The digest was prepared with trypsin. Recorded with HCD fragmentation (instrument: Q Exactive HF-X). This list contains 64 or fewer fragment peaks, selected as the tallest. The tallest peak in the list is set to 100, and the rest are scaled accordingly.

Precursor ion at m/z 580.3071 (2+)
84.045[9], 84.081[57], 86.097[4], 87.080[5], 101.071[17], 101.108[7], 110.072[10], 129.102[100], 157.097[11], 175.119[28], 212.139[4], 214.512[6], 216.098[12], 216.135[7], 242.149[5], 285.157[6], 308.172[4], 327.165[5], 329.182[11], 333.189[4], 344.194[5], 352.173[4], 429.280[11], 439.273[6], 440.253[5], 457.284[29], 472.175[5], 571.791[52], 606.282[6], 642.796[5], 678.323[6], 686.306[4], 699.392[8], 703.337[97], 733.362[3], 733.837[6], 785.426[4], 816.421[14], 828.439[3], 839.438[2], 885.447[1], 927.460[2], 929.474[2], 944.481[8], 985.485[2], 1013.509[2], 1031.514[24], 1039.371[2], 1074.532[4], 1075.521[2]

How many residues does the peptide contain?
11 residues in total.

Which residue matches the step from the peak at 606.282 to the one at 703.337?
Gap: 97.055 | Match: proline (P) | Residue mass: 97.053

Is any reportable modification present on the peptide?
Negative.

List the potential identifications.
KSQLPGSESAR
Match probability: 99%

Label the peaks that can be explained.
[(84.045, "immonium E-H2O"), (84.081, "immonium K-NH3"), (86.097, "immonium L/I"), (101.071, "immonium Q"), (101.108, "a1"), (175.119, "y1"), (216.098, "internal SQ"), (216.135, "b2"), (242.149, "internal QL"), (327.165, "b3-NH3"), (329.182, "internal SQL"), (333.189, "y3"), (344.194, "b3"), (352.173, "y7^2+"), (440.253, "b4-NH3"), (571.791, "precursor-NH3^2+"), (606.282, "y6"), (686.306, "y7-NH3"), (703.337, "y7"), (816.421, "y8"), (927.460, "y9-NH3"), (944.481, "y9"), (1013.509, "y10-H2O"), (1031.514, "y10")]

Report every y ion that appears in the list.
y1, y3, y6, y7, y8, y9 and y10.